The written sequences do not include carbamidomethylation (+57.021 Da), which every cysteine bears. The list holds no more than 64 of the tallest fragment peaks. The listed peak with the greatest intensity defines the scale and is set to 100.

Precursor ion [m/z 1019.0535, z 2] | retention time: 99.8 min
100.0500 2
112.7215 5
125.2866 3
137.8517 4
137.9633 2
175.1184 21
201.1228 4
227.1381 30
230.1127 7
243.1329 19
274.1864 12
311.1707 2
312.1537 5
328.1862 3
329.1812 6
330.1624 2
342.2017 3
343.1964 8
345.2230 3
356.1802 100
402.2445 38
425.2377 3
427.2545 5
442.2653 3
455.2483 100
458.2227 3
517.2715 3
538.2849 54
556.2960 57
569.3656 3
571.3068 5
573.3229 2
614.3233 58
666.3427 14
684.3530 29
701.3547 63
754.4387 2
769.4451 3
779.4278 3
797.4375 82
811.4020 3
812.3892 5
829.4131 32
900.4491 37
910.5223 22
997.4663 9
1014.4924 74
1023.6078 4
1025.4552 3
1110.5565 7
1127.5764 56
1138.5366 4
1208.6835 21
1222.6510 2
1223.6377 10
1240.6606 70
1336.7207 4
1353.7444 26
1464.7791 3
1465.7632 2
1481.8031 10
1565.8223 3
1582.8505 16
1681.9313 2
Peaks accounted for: y1 at 175.1184 | internal VT at 201.1228 | b2 at 227.1381 | internal TQ at 230.1127 | internal LE at 243.1329 | y2 at 274.1864 | internal VTQ-H2O at 311.1707 | internal EVT-H2O at 312.1537 | a3 at 328.1862 | internal VTQ at 329.1812 | internal EVT at 330.1624 | internal LEV at 342.2017 | internal TQI at 343.1964 | y3 at 345.2230 | b3 at 356.1802 | y4 at 402.2445 | a4 at 427.2545 | internal VTQI at 442.2653 | b4 at 455.2483 | internal EVTQ at 458.2227 | y5 at 517.2715 | b5-H2O at 538.2849 | b5 at 556.2960 | y6 at 614.3233 | b6-H2O at 666.3427 | b6 at 684.3530 | y7 at 701.3547 | a7 at 769.4451 | b7-H2O at 779.4278 | b7 at 797.4375 | y8-H2O at 811.4020 | y8-NH3 at 812.3892 | y8 at 829.4131 | y9 at 900.4491 | b8 at 910.5223 | y10-NH3 at 997.4663 | y10 at 1014.4924 | b9 at 1023.6078 | y11-NH3 at 1110.5565 | y11 at 1127.5764 | b11 at 1208.6835 | y12-H2O at 1222.6510 | y12-NH3 at 1223.6377 | y12 at 1240.6606 | y13 at 1353.7444 | y14-NH3 at 1464.7791 | y14 at 1481.8031 | y15-NH3 at 1565.8223 | y15 at 1582.8505 | y16 at 1681.9313
ID: (+42.01)-ALEVTQILLNAQSPDGAVR (0.99)
Mods: acetylation on the N-terminus
Formula: C88H149N25O30
Calculated monoisotopic mass: 2036.0902 Da
Mass error: +1.1 ppm
Protein match: Importin N-terminal domain-containing protein (AXG93_369s1380, A0A176VSM4)
Residues: 2-20

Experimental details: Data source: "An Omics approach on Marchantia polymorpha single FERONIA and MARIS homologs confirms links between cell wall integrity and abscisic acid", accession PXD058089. The biological material was derived from Marchantia polymorpha. Sample conditions: run type: fraction series; material: thallus with rhizoids; pooled conditions: Tak-1, Tak-2, Mpfer-1, Mpmri-1; extract: strong cation exchange fractionation; fraction: SCX fraction 5. Proteins were digested with trypsin. Fragment spectra were generated by HCD and measured on Q Exactive Plus.